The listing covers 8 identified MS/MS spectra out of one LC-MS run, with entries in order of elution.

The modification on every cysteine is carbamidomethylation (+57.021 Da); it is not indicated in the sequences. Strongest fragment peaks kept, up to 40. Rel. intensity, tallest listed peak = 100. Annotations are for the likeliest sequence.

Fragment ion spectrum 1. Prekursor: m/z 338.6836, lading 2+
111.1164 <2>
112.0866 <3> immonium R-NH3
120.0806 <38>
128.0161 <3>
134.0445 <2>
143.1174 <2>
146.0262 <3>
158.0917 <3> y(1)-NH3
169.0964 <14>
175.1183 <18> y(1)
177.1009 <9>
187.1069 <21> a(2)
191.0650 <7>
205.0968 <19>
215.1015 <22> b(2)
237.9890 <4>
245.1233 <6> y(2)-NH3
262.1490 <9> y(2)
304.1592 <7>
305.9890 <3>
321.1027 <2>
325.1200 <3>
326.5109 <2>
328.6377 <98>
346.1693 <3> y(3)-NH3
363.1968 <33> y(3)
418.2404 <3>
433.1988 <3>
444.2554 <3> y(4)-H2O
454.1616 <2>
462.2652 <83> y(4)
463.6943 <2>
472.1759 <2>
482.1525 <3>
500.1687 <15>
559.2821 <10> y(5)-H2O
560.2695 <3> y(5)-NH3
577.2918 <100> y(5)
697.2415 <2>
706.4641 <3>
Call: VDVTSR - confident
Share of listed intensity explained: 56%
Protein: Endophilin-A1 (SH3GL2, Q99962)

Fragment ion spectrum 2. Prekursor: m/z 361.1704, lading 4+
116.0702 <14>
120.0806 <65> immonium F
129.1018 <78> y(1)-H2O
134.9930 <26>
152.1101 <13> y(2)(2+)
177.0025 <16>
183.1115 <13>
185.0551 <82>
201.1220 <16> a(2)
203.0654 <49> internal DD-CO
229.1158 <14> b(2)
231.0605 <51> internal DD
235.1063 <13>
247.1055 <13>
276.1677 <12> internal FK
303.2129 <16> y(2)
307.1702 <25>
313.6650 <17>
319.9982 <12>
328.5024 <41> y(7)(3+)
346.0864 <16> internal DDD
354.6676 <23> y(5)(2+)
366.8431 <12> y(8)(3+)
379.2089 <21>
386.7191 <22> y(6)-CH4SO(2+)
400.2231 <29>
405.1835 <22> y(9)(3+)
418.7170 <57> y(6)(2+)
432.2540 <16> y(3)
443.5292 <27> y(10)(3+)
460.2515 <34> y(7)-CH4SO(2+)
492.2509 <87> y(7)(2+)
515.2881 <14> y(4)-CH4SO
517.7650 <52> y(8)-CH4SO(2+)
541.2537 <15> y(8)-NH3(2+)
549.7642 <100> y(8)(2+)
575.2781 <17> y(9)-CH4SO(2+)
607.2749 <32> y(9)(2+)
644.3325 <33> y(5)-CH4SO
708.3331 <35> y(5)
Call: LDDDFKEM[+15.9949]ERK - confident
Share of listed intensity explained: 78%
Protein: Endophilin-A1 (SH3GL2, Q99962)

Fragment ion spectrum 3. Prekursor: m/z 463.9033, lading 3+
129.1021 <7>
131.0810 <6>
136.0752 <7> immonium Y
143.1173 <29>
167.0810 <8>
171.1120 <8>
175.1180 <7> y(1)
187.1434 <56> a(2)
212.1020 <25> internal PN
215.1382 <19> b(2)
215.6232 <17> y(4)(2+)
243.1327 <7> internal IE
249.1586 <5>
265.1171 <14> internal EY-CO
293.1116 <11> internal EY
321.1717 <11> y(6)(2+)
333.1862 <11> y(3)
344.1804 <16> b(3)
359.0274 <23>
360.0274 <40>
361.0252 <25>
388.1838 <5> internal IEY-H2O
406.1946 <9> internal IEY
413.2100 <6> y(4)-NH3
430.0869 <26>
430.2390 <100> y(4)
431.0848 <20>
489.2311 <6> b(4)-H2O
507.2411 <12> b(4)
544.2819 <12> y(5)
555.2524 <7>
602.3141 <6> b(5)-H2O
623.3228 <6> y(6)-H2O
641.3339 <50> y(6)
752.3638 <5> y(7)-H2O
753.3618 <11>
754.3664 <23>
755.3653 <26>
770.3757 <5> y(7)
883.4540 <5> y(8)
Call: TIEYLQ[+0.9840]PNPASR - confident
Share of listed intensity explained: 62%

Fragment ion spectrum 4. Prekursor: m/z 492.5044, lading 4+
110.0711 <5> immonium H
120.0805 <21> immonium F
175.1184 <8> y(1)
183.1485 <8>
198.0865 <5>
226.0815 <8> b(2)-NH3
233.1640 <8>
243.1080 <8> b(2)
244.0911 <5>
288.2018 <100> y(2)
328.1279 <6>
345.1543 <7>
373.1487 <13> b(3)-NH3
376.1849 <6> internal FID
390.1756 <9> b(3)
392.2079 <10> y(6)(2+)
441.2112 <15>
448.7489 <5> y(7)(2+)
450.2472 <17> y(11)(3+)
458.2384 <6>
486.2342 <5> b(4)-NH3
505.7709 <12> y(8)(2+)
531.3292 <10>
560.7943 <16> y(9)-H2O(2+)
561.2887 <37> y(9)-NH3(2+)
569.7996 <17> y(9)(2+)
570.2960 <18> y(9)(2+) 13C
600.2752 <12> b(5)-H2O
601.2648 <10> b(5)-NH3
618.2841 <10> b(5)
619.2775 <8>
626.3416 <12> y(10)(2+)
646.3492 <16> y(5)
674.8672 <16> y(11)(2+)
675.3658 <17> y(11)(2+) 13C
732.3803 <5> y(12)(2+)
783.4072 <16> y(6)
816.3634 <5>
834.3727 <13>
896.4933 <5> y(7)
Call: QNFIDPLQNLHDKDLR selected as M+1 - probable
Share of listed intensity explained: 82%
Protein: Endophilin-A1 (SH3GL2, Q99962)

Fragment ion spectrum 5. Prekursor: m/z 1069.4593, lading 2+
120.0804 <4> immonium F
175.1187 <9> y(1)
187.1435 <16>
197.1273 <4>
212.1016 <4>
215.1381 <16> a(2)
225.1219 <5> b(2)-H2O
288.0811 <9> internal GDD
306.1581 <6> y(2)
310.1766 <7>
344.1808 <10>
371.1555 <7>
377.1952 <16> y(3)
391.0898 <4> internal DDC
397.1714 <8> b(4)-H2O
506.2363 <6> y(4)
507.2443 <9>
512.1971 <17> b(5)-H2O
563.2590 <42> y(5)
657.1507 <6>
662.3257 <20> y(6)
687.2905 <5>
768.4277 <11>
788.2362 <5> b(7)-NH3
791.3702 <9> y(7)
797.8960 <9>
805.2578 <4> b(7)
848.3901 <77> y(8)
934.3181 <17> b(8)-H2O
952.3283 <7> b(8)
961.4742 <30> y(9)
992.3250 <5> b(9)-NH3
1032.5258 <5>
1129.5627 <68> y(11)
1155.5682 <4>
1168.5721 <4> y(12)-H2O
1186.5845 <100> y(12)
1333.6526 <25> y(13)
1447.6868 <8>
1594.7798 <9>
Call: ELGDDCN[+0.9840]FGPALGEVGEAMR - confident
Share of listed intensity explained: 82%
Protein: Endophilin-A1 (SH3GL2, Q99962)

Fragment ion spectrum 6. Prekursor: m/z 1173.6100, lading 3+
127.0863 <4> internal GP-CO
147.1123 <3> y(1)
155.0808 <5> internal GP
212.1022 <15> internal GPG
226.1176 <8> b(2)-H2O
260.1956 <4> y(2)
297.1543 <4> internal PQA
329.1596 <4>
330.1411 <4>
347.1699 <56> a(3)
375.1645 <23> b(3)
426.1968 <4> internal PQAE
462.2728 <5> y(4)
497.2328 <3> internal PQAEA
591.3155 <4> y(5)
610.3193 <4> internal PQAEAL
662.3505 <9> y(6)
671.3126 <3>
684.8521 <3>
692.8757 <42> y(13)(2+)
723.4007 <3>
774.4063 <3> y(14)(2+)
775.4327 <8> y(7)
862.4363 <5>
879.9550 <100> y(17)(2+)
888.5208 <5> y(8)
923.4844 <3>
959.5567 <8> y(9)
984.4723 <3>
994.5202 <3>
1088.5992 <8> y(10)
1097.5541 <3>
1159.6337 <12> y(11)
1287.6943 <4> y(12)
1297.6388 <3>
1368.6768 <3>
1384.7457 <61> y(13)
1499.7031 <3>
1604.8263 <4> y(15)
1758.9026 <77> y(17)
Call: [+43.0058]-LSMINTMSKIRGQEKGPGYPQAEALLAEAMLK - probable or [+43.0058]-LSMINTMSKIRGQEKPGGYPQAEALLAEAMLK - unlikely
Share of listed intensity explained: 92%
Protein: Endophilin-A1 (SH3GL2, Q99962)

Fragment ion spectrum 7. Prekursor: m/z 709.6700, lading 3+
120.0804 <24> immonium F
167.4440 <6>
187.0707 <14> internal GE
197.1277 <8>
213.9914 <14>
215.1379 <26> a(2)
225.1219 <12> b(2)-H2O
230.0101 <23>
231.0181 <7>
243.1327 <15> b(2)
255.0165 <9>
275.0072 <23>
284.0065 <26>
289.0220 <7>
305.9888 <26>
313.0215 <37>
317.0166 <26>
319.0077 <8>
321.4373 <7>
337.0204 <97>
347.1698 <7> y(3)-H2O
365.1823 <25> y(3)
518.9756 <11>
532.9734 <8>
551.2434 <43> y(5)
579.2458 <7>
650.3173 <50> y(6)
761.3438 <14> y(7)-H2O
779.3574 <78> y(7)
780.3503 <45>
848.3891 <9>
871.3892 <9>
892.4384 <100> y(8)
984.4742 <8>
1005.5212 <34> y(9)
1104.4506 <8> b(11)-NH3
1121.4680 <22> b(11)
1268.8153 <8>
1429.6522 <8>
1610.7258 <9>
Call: ELGEDSTFGNALIEVGESMK selected as M+1 - probable
Share of listed intensity explained: 51%
Protein: Endophilin-A3 (SH3GL3, Q99963)

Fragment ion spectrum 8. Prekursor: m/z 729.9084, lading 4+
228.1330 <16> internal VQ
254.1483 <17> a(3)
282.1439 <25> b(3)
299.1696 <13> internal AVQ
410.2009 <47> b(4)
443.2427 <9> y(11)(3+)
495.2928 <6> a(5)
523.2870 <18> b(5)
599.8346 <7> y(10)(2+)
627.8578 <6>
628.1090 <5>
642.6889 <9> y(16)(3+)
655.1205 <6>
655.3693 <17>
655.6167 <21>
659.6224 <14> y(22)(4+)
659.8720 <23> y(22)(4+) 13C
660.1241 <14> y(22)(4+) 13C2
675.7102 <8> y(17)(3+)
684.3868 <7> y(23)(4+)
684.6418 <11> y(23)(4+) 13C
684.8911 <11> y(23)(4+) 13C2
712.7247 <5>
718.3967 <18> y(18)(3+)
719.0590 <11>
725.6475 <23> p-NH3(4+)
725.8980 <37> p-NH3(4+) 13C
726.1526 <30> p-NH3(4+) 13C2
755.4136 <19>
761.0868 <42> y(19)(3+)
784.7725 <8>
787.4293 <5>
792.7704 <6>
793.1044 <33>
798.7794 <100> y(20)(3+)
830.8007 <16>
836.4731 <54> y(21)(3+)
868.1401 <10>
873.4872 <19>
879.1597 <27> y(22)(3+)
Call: [-17.0265]-QAVQILQQVTVRLEERIRQASSQPR - probable
Share of listed intensity explained: 76%
Protein: Endophilin-A1 (SH3GL2, Q99962)

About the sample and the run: Derived from Homo sapiens. The digestion used trypsin. Peptide fragmentation: HCD.